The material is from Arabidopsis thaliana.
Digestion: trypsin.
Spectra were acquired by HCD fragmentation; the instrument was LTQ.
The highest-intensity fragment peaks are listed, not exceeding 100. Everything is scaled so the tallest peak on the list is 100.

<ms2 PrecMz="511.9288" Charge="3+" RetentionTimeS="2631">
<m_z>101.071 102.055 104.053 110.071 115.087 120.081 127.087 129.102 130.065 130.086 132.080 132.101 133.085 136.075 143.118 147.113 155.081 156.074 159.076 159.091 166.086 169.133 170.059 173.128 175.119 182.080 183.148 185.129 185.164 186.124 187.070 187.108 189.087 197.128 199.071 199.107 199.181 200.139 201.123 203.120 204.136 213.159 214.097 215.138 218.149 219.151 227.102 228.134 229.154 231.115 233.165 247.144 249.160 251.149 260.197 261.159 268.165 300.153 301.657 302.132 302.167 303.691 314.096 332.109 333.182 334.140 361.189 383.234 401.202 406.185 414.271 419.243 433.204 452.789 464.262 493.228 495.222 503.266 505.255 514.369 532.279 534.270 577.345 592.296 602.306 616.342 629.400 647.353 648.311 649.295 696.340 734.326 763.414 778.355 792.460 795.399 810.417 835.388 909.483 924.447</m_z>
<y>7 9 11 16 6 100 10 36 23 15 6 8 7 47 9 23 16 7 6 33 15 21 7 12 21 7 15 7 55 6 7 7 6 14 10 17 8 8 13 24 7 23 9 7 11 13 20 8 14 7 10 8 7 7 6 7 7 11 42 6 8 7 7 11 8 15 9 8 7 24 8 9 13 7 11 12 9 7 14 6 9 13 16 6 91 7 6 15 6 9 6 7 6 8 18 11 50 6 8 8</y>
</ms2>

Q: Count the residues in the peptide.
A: 14 residues.

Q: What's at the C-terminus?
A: Arginine, written R.

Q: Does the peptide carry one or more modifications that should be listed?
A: Yes. The peptide carries the following: carbamidomethylation on C13.

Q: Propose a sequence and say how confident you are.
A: ADFVVSDVVPVAC(+57.02)R
Conf.: 99%
Alternatives: nothing close

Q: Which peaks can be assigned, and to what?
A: 120.08 immonium F, 159.08 a2+, 175.12 y1+, 187.07 b2+, 268.17 int PVA, 301.66 y5++, 302.13 int VSD, 334.14 b3+, 401.20 int VVSD, 406.19 y3+, 433.20 b4+, 505.26 y4+, 532.28 b5+, 602.31 y5+, 734.33 b7+

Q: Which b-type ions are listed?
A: b2, b3, b4, b5 and b7.

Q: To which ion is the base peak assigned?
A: It is immonium F at m/z 120.081: the immonium ion of phenylalanine.

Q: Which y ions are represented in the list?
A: y1, y3, y4 and y5.